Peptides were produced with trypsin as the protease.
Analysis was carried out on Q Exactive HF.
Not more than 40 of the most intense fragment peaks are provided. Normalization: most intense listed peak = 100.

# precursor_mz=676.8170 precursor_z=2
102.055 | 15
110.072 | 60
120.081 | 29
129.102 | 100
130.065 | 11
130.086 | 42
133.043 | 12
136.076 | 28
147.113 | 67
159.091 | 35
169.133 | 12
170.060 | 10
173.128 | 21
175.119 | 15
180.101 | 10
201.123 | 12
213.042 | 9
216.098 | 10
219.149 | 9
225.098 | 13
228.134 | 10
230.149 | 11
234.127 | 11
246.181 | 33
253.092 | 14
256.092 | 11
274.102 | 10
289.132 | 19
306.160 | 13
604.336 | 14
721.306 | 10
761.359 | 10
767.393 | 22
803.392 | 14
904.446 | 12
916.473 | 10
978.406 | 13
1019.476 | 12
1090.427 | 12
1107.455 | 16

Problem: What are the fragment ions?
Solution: {"y1 +K": 147.11, "y2 +V": 246.18, "y6": 604.34, "y7 +Y": 767.39, "y8 +H": 904.45, "y9 +D": 1019.48, "b8": 978.41, "b9 +E": 1107.46, "y1-H2O": 129.10, "y1-NH3": 130.09, "a2": 306.16, "int. DH-CO": 225.10, "int. DH": 253.09, "immonium E": 102.06, "immonium H": 110.07, "immonium F": 120.08, "immonium Y": 136.08, "immonium W": 159.09}

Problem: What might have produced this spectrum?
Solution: WFDHYTGAEVK
Confidence in the match: 99%
Other possibilities: -

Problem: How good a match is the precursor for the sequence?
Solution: The calculated m/z is 676.8171, so the error is -0.2 ppm.

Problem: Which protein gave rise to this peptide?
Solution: Maltase (DPMN_083432, A0A9D3Y8W0), residues 2659 to 2669.